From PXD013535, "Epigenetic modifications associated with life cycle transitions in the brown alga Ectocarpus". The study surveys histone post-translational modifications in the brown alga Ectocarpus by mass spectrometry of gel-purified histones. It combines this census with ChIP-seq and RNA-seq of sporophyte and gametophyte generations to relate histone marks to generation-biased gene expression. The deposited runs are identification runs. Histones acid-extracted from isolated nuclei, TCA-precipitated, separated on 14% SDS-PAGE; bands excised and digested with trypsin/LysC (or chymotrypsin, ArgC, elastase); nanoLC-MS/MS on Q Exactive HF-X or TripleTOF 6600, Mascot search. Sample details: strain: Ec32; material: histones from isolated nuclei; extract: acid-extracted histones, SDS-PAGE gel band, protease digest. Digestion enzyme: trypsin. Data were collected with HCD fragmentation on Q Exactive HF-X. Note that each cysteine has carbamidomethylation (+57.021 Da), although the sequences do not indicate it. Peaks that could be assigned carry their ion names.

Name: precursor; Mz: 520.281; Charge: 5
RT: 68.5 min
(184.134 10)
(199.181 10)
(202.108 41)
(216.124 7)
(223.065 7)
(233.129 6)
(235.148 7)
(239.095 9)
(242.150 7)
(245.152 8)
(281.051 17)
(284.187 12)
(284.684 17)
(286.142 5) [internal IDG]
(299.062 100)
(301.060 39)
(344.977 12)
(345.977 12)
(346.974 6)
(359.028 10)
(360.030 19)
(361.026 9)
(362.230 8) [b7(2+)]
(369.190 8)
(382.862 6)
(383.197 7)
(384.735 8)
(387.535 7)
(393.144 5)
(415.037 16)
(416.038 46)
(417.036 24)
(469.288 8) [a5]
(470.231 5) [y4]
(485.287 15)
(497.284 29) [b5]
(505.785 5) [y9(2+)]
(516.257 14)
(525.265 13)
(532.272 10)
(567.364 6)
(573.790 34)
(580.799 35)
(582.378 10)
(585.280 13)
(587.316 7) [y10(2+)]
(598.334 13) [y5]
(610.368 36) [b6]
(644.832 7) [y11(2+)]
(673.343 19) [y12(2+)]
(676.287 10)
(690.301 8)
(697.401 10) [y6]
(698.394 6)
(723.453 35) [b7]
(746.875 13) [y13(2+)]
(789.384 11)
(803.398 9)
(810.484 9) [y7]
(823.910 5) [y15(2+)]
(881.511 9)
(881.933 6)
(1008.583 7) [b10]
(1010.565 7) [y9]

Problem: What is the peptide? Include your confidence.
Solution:
1. SGRPVILIDGPFGDYEALVKEGHK (confidence 99%)